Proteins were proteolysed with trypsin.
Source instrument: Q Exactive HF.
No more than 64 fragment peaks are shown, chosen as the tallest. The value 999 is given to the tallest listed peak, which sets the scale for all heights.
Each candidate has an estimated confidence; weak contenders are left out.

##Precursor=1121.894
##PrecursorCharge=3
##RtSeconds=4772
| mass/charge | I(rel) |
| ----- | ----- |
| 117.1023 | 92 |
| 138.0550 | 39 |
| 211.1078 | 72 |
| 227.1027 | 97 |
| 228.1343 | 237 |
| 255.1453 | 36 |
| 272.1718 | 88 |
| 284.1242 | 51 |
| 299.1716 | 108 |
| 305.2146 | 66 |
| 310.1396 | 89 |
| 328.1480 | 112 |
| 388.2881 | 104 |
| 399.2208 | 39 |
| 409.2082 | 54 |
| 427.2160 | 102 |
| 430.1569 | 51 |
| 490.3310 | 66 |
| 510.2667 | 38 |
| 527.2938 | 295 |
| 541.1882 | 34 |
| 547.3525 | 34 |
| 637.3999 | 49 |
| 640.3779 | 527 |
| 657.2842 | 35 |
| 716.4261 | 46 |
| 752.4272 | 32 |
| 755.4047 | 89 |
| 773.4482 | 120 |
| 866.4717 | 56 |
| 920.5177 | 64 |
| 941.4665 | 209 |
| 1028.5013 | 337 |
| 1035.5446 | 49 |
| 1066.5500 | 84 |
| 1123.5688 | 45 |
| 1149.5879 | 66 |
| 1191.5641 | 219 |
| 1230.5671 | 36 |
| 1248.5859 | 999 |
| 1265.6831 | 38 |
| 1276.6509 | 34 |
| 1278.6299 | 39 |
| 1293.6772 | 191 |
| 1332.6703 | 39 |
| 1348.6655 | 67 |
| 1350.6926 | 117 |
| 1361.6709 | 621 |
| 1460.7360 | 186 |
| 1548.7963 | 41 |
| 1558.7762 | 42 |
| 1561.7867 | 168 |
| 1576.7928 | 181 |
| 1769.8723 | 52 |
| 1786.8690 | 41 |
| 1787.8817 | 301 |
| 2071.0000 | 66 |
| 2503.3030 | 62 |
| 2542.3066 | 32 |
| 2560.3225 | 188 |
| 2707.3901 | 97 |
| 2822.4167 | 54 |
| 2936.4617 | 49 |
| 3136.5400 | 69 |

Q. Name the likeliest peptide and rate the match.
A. VQAENDFGK[TMTpro]GPEPETVIGYSGEDLPSAPR [0.99]

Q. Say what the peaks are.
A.
b2-NH3: 211.1078
int. PE: 227.1027
b2: 228.1343
y2-NH3: 255.1453
y2: 272.1718
int. GPE: 284.1242
b3: 299.1716
cleaved tag: 305.2146
int. PET-H2O: 310.1396
int. PET: 328.1480
int. PETV: 427.2160
int. AEND: 430.1569
int. GK[TMTpro]: 490.3310
y5-NH3: 510.2667
y5: 527.2938
int. GK[TMTpro]G: 547.3525
int. FGK[TMTpro]: 637.3999
y6: 640.3779
b6: 657.2842
int. K[TMTpro]GPE: 716.4261
int. DFGK[TMTpro]: 752.4272
y7: 755.4047
y9: 941.4665
y10: 1028.5013
y11: 1191.5641
y12-H2O: 1230.5671
y12: 1248.5859
a9: 1265.6831
b9-NH3: 1276.6509
b9: 1293.6772
b10: 1350.6926
y13: 1361.6709
y14: 1460.7360
a12: 1548.7963
b12-H2O: 1558.7762
y15: 1561.7867
b12: 1576.7928
y17-H2O: 1769.8723
y17: 1787.8817
y20: 2071.0000
y21: 2503.3030
y22-H2O: 2542.3066
y22: 2560.3225
y23: 2707.3901
y24: 2822.4167
y25: 2936.4617
y27: 3136.5400

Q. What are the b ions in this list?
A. b2, b3, b6, b9, b10 and b12.

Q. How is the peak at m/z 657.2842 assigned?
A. Identity of m/z 657.2842: b6 - the first 6 residues (VQAEND), charge 1+.

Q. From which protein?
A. Neurofascin (Nfasc, P97685), residues 801 to 829.